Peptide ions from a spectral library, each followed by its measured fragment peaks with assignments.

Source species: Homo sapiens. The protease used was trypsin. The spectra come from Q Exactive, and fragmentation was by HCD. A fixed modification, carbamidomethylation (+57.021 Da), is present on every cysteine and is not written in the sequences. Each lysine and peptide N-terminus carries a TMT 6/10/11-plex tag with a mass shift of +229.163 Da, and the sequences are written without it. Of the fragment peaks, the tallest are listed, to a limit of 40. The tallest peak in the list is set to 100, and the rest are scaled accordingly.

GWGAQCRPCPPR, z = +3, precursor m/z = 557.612
136.076 12
158.092 10 y1-NH3
159.092 41 imm W
175.119 46 y1
212.139 15
230.170 83 whole tag
248.181 65
255.145 16 y2-NH3
258.090 12 internal-PC
272.171 12 y2
287.191 20 b1
300.112 12
309.192 12
352.198 47 y3-NH3
365.238 18
369.224 42 y3
376.275 23
509.266 11
523.263 18 b7^2+
529.255 12 y4
530.293 78 b3
546.227 10
573.336 24 a4
601.329 51 b4
606.299 17
607.339 12
626.308 100 y5
637.807 48
651.805 44 b9^2+
721.331 11
729.389 27 b5
749.843 11
756.850 20
757.353 29
757.857 31
758.356 62
912.491 10
925.410 18 y7-NH3
1053.472 10 y8-NH3
1181.534 16 y10-NH3
Match probability: 99%